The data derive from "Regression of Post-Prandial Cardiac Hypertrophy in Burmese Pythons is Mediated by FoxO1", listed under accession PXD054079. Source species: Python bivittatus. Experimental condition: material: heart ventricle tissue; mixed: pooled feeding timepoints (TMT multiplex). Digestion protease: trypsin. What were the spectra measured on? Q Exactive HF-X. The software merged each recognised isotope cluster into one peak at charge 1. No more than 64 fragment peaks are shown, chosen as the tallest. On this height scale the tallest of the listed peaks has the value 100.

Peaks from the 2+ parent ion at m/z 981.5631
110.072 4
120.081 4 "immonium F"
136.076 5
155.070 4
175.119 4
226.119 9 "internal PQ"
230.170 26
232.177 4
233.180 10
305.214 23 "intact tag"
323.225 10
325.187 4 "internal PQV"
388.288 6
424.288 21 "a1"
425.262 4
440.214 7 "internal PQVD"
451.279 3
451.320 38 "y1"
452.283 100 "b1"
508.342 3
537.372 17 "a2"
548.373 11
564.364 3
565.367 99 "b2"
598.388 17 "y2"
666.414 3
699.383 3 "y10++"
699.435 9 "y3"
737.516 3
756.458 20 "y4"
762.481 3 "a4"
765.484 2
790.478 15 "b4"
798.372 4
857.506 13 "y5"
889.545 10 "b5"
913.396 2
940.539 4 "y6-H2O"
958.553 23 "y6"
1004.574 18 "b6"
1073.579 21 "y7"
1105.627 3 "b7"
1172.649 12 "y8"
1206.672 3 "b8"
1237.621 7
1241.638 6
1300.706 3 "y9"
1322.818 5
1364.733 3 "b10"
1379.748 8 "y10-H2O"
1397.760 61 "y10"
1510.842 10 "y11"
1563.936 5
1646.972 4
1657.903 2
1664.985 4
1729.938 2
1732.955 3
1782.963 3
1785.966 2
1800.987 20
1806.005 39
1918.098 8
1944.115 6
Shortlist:
* [TMTpro]-FLPQVDTTGTFK[TMTpro], 0.99
Modifications: a TMTpro tag on the N-terminus and a TMTpro tag on K12
Chemical formula: C79[13C]14H146N16[15N]4O25
Error: -0.1 ppm
Share of listed intensity explained: 72%
Backbone bonds with an ion: 11 of 11
Source protein: Arachidonate--CoA ligase (SLC27A1, A0A9F5N3P3)
Protein's organism: Python bivittatus
Neutral mass: 1961.112 Da
Order not fixed by the main ion series: none